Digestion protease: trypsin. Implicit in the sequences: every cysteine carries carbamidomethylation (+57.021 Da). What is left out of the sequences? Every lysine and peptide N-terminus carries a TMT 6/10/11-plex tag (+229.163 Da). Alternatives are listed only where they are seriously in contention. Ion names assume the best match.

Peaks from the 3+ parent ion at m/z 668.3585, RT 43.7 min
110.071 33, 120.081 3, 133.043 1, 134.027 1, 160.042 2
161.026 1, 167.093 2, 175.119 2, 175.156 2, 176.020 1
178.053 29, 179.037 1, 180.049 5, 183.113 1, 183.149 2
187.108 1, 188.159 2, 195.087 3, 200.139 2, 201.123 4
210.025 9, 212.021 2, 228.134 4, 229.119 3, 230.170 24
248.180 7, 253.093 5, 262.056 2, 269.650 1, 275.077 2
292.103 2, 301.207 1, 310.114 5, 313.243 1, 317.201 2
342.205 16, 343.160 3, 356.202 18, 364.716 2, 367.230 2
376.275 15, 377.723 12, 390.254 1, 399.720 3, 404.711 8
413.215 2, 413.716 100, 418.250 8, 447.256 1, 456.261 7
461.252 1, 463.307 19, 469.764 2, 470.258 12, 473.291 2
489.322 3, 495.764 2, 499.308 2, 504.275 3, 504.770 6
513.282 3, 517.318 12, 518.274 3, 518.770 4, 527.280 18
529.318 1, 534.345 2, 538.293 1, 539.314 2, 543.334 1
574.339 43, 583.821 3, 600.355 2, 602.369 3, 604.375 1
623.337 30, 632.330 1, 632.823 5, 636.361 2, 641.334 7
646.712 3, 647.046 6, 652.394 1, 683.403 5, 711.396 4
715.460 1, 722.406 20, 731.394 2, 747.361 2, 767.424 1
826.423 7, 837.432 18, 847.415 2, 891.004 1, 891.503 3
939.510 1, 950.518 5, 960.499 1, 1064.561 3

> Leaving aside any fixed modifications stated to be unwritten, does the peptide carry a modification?
No.

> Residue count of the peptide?
Its length is 14 residues.

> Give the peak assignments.
376.28: y(1), 463.31: y(2), 623.34: y(3), 722.41: y(4), 837.43: y(5), 950.52: y(6), 1064.56: y(7), 317.20: b(1), 418.25: b(2), 517.32: b(3), 574.34: b(4), 711.40: b(5), 356.20: b(5)(2+), 826.42: b(6), 413.72: b(6)(2+), 939.51: b(7), 470.26: b(7)(2+), 527.28: b(8)(2+), 583.82: b(9)(2+), 641.33: b(10)(2+), 499.31: b(3)-H2O, 404.71: b(6)-H2O(2+), 461.25: b(7)-H2O(2+), 518.27: b(8)-H2O(2+), 518.77: b(8)-NH3(2+), 632.33: b(10)-H2O(2+), 632.82: b(10)-NH3(2+), 390.25: a(2), 489.32: a(3), 683.40: a(5), 167.09: GH-CO internal, 183.11: TV-H2O internal, 195.09: GH internal, 200.14: LN-CO internal, 201.12: TV internal, 228.13: LN internal, 229.12: DL internal, 253.09: HD internal, 310.11: GHD internal, 343.16: DLN internal, 110.07: immonium H, 133.04: immonium C(cam), 230.17: intact tag

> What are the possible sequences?
STVGHDLNLDVCSK
How sure: confident, 99%